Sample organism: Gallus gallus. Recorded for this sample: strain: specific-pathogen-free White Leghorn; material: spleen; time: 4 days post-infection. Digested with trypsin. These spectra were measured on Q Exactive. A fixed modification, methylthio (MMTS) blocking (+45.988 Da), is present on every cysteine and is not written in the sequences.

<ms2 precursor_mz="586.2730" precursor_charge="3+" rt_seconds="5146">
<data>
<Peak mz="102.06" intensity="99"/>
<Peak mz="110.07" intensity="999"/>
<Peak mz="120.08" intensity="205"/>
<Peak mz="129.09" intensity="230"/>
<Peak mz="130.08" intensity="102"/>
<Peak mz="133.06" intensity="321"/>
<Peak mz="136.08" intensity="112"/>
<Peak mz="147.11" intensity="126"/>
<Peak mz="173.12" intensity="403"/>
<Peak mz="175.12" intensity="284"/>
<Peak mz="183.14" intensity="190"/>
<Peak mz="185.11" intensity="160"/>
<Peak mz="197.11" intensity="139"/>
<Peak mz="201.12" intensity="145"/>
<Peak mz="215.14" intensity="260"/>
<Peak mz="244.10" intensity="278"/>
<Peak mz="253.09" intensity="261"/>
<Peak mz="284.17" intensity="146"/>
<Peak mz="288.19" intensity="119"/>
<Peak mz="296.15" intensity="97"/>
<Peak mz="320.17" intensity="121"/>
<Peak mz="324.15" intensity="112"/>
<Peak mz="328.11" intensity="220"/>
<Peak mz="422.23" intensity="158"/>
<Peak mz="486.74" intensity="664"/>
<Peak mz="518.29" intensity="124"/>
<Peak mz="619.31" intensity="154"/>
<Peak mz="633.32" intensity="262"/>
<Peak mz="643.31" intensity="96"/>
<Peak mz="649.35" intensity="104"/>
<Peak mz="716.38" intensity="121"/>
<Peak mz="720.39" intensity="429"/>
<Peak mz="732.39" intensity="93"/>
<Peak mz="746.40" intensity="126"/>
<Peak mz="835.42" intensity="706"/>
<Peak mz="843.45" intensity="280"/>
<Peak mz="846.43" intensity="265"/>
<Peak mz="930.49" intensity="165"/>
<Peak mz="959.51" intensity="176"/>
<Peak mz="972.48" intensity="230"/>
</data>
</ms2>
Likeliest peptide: DQLDPDDLETVTMHK
Est. probability: 90%
Other possibilities: none
Mods: none | Formula: C73H117N19O29S | Calculated mass: 1755.7985 Da | Bond coverage: 5 of 14 | Taxon: Gallus gallus | Order not fixed by the main ion series: D1-Q2, L3-D4, P5-E9, T10-M13
Fragment ions: 110.07: imm H, 244.10: b2, 284.17: y2, 147.11: y1, 716.38: y6, 102.06: imm E, 643.31: y11++
Probably co-isolated: VNINLSDELR, charge 2, m/z 586.82; its peaks: 175.12: y1, 619.31: y5, 732.39: y6, 846.43: y7, 959.51: y8